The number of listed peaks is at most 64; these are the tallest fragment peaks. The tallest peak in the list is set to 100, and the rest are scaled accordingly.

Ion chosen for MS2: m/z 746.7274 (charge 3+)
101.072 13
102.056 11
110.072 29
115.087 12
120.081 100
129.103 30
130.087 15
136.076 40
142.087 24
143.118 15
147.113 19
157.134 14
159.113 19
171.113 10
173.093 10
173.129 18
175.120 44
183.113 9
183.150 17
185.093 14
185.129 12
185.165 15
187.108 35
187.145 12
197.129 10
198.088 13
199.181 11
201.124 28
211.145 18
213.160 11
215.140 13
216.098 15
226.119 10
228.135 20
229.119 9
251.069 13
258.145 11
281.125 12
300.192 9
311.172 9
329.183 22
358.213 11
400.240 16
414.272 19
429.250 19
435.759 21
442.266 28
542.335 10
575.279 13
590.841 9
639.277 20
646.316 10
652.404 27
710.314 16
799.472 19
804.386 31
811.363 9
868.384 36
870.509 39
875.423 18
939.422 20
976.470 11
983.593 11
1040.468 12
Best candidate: K[Carboxymethyl]AALPLFAINTTAGTASEM[Oxidation]TR (75%); none of these (25%)
Observed mass: 2237.160 Da
Fragment assignments:
102.056	Imm-E
120.081	Imm-F
157.134	int AL-CO
159.113	a1
173.093	int TA
175.120	y1
183.150	int LP-CO
185.129	int AL
198.088	int NT-H2O
211.145	int LP
216.098	int NT
228.135	int IN
258.145	b2
311.172	b3-H2O
329.183	b3
358.213	int PLF
400.240	b7++
414.272	a4
429.250	int PLFA
435.759	b8++
442.266	b4
542.335	int PLFAI
575.279	y5-CH4SO
590.841	b11-H2O++
639.277	y5
646.316	y6-CH4SO
652.404	b6
710.314	y6
799.472	b7
804.386	y8-CH4SO
811.363	y7
868.384	y8
870.509	b8
875.423	y9-CH4SO
939.422	y9
976.470	y10-CH4SO
983.593	b9
1040.468	y10

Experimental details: Sample conditions: material: painting ground layer (canvas). Proteins were subjected to digestion with trypsin. Tandem mass spectra were obtained on Q Exactive HF by means of HCD fragmentation.